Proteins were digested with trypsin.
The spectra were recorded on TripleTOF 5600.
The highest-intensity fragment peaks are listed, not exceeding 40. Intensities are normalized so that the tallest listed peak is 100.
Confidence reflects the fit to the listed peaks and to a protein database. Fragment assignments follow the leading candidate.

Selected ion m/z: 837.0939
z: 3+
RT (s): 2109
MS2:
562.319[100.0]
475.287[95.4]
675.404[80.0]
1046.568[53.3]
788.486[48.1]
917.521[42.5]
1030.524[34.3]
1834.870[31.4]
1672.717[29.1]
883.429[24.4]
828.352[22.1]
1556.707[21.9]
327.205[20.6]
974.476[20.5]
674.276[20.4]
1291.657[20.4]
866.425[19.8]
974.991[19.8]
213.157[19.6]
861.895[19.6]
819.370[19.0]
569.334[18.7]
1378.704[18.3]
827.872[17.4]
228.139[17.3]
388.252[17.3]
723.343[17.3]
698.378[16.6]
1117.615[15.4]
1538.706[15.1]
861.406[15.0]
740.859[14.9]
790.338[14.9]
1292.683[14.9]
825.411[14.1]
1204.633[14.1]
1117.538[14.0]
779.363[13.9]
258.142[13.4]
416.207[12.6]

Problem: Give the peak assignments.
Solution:
388.25: y3 +LQK
475.29: y4 +S
562.32: y5 +S
675.40: y6 +L
788.49: y7 +I
917.52: y8 +E
1046.57: y9 +E
1117.62: y10 +A
1204.63: y11 +S
1291.66: y12 +S
1378.70: y13 +S
213.16: b2 +VL
327.21: b3 +N
569.33: b5 +LE
698.38: b6 +E
1030.52: b10
1834.87: b18
258.14: y2-NH3
866.43: b9-NH3

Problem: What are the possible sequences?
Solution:
1) VLNLEEGGAFTSSSAEEILSSLQK (99%)